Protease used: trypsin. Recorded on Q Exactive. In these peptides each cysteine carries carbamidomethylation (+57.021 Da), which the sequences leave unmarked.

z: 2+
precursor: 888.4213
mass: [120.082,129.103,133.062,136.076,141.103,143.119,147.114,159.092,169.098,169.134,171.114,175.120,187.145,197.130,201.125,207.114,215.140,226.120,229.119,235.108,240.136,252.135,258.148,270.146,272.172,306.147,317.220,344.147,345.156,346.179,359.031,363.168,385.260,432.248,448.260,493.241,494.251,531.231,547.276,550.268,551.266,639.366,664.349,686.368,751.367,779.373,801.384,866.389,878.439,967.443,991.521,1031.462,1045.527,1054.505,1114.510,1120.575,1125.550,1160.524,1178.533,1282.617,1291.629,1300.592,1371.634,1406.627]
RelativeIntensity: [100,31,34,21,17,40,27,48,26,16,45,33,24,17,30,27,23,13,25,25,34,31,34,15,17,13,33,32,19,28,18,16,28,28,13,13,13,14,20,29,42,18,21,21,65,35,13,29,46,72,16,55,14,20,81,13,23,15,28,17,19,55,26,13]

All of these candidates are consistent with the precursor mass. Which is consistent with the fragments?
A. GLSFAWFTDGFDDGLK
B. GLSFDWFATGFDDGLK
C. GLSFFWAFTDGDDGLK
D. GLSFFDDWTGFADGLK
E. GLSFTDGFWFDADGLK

A = GLSFAWFTDGFDDGLK. Matching the b and y ions to the spectrum gives 12 for A, 8 for B, 8 for C, 6 for D and 6 for E.

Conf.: confident, 99%
Marked peaks:
y1	147.114
y3	317.220
y4	432.248
y5	547.276
y7	751.367
y8	866.389
y9	967.443
y10	1114.510
y11	1300.592
y12	1371.634
b2	171.114
b3	258.148
y1-H2O	129.103
b3-H2O	240.136
a2	143.119
internal-LS	201.125
internal-SF-CO	207.114
internal-SF	235.108
internal-SFA	306.147
immonium F	120.082
immonium W	159.092